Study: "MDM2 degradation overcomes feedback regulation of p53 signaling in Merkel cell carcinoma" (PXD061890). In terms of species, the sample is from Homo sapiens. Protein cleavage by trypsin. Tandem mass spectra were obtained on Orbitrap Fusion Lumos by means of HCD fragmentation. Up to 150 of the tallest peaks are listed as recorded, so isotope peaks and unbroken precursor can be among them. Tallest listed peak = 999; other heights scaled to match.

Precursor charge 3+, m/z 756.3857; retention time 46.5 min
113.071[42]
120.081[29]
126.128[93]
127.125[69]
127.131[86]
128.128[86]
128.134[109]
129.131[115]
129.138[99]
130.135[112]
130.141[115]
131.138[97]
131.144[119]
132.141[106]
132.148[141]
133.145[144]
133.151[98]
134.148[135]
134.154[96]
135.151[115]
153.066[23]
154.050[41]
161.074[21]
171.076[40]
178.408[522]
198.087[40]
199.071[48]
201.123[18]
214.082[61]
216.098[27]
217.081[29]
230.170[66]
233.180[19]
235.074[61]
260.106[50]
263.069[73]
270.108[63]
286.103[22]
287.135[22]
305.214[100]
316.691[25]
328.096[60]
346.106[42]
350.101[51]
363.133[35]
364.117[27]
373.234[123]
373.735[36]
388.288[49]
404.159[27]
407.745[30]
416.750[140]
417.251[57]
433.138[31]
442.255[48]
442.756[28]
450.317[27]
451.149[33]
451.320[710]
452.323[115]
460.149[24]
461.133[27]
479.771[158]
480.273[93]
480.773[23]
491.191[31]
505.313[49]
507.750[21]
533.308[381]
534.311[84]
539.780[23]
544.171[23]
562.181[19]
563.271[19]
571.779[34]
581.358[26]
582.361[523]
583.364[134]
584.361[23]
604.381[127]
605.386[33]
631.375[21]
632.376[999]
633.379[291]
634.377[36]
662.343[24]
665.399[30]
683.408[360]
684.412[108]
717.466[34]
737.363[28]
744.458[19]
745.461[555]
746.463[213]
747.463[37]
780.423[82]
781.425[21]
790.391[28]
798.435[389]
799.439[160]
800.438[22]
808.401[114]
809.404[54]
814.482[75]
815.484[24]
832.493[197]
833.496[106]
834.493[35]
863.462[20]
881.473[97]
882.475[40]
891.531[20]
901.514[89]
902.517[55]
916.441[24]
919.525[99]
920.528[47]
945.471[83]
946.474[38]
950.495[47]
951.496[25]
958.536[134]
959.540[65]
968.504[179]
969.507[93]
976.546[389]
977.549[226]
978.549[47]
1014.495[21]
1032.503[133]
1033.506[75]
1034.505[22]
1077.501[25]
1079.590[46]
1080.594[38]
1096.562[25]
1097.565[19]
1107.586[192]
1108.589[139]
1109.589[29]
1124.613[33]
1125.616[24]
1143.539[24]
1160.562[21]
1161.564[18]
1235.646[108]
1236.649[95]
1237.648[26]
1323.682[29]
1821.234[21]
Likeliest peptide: [TMTpro]-PMVISSGMQSM[Oxidation]DTMK[TMTpro]
Assignment confidence: 0.99
Calculated mass: 2266.1327 Da; Mass error: +1.1 ppm; Bond coverage: 13 of 14; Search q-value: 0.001; Protein's organism: Homo sapiens
Interpreted peaks: b3 632.38 | y1 451.32 | b4 745.46 | y2 582.36 | y4 798.44 | b7 976.55 | b2 533.31 | y3 683.41 | b3 13C 633.38 | b7 13C 977.55 | b4 13C 746.46 | b5 832.49 | b8 1107.59 | y6-64 968.50 | y4 13C 799.44 | tag reporter 133.15 | tag reporter 132.15 | b8 13C 1108.59 | tag reporter 134.15 | b7-18 958.54 | y2 13C 583.36 | y6 1032.50 | a3 604.38 | tag reporter 131.14 | tag reporter 129.13 | y1 13C 452.32 | tag reporter 130.14 | tag reporter 135.15 | tag reporter 130.14 | tag reporter 128.13 | b9 1235.65 | y3 13C 684.41 | tag reporter 132.14 | b5 13C 833.50 | cleaved tag 305.21 | tag reporter 129.14 | b6 919.53 | tag reporter 133.15 | y5-64 881.47 | tag reporter 131.14 | tag reporter 134.15 | b9 13C 1236.65 | tag reporter 126.13 | y6-64 13C 969.51 | b6-18 901.51 | tag reporter 127.13 | tag reporter 128.13 | b2 13C 534.31 | y5 945.47 | y4-18 780.42 | y6 13C 1033.51 | b5-18 814.48 | int M[Oxidation]D 263.07 | tag reporter 127.13 | b7-18 13C 959.54 | int SM[Oxidation] 235.07 | b6-18 13C 902.52 | int SM[Oxidation]D 350.10 | int MQ 260.11 | a2 505.31 | int DT-18 199.07 | b6 13C 920.53 | b7 13C2 978.55 | a8 1079.59 | int M[Oxidation]DT-18 346.11 | y5-64 13C 882.48 | int QS-18 198.09 | y5 13C 946.47 | a8 13C 1080.59 | b4 13C2 747.46 | b3 13C2 634.38 | b5 13C2 834.49 | int QSM[Oxidation] 363.13 | y7-18^2 571.78 | a4 717.47 | a3 13C 605.39 | int SM[Oxidation]DT 451.15 | y3-18 665.40 | b8 13C2 1109.59 | int DT 217.08 | int M[Oxidation]DT 364.12 | int SGMQ 404.16 | int QS 216.10 | b9 13C2 1237.65 | y7-64 1096.56 | b5-18 13C 815.48 | y7-17 1143.54 | y4 13C2 800.44 | y6 13C2 1034.51 | y6-18^2 507.75 | y6-18 1014.50 | y7 1160.56 | y4-18 13C 781.43 | a6 891.53 | y7-64 13C 1097.57 | y7 13C 1161.56 | int IS 201.12